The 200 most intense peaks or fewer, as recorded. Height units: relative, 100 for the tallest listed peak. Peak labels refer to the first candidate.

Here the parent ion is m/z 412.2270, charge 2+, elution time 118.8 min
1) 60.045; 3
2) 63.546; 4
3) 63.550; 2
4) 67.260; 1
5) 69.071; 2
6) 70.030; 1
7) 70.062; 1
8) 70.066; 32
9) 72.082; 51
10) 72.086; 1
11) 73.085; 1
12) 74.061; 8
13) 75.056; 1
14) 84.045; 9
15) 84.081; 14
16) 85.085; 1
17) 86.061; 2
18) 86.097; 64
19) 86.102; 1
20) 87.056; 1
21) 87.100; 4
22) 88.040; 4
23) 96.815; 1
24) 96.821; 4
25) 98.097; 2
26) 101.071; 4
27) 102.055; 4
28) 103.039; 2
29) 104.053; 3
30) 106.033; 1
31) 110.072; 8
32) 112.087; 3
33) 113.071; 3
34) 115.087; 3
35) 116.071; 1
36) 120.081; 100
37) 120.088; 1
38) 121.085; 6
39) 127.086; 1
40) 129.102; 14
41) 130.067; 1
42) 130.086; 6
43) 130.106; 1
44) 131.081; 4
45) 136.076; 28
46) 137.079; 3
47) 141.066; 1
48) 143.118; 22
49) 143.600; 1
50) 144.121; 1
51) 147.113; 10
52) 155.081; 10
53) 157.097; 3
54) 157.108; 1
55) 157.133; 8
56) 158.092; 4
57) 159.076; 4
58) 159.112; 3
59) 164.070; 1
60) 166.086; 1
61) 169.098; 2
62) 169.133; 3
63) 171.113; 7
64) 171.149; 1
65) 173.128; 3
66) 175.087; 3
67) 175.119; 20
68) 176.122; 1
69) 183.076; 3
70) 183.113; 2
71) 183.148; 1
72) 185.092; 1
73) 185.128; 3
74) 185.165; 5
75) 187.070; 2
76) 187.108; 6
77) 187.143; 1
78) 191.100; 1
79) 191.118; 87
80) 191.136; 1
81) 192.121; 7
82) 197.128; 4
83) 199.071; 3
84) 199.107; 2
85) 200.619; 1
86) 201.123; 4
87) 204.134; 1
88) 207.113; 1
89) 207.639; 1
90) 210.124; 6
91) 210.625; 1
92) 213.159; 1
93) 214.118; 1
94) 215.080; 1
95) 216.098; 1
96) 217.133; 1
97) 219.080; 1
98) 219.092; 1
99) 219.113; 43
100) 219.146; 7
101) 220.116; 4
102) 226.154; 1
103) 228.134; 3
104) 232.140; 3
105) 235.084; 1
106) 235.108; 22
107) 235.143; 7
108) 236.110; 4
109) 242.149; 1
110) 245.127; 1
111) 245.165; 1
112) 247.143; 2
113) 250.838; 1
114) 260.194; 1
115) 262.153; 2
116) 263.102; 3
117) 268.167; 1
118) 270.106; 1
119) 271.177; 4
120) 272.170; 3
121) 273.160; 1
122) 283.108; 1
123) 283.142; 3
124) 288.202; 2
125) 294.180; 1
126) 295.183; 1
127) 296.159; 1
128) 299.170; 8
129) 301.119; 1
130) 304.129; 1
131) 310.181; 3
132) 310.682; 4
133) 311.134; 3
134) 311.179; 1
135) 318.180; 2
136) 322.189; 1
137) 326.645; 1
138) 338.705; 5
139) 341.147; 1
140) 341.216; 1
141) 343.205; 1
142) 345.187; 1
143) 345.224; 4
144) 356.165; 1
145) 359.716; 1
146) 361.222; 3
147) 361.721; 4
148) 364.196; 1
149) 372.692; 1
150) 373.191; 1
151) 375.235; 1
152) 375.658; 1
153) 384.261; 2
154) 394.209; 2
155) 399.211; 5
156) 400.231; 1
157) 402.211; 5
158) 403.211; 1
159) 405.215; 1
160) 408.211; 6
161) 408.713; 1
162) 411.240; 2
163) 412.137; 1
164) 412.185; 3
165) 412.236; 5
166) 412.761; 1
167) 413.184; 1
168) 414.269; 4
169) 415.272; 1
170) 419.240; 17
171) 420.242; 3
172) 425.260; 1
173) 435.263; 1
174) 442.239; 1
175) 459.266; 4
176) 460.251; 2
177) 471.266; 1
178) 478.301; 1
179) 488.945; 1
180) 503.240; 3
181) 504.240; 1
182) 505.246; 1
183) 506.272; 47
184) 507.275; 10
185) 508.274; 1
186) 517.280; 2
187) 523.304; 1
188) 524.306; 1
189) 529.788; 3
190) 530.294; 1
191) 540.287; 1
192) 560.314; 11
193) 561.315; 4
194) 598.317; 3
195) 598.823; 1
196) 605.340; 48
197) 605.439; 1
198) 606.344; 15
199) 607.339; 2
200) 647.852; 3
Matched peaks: 175.119 (y_1 +R) | 322.189 (y_2 +F) | 419.240 (y_3 +P) | 506.272 (y_4 +S) | 605.340 (y_5 +V) | 219.113 (b_2 +AF) | 318.180 (b_3 +V) | 405.215 (b_4 +S) | 157.108 (y_1-H2O) | 158.092 (y_1-NH3) | 402.211 (y_3-NH3) | 245.127 (y_4-NH3++) | 191.118 (a_2) | 157.097 (internal SP-CO) | 159.112 (internal VS-CO) | 169.098 (internal VS-H2O) | 185.092 (internal SP) | 187.108 (internal VS) | 247.143 (internal FV) | 60.045 (immonium S) | 70.066 (immonium P) | 72.082 (immonium V) | 112.087 (immonium R-NH3) | 120.081 (immonium F) | 73.085 (immonium V iso1) | 121.085 (immonium F iso1) | 176.122 (y_1 iso1) | 192.121 (a_2 iso1) | 220.116 (b_2 iso1) | 403.211 (y_3-NH3 iso1) | 420.242 (y_3 iso1) | 507.275 (y_4 iso1) | 508.274 (y_4 iso2) | 606.344 (y_5 iso1)
ID: AFVSPFR
ID confidence: more likely than not

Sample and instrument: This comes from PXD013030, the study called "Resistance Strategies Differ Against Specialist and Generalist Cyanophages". Experimental condition: organism: Synechococcus; treatment: uninfected. Protease used: trypsin. Acquisition details: instrument Q Exactive, fragmentation HCD.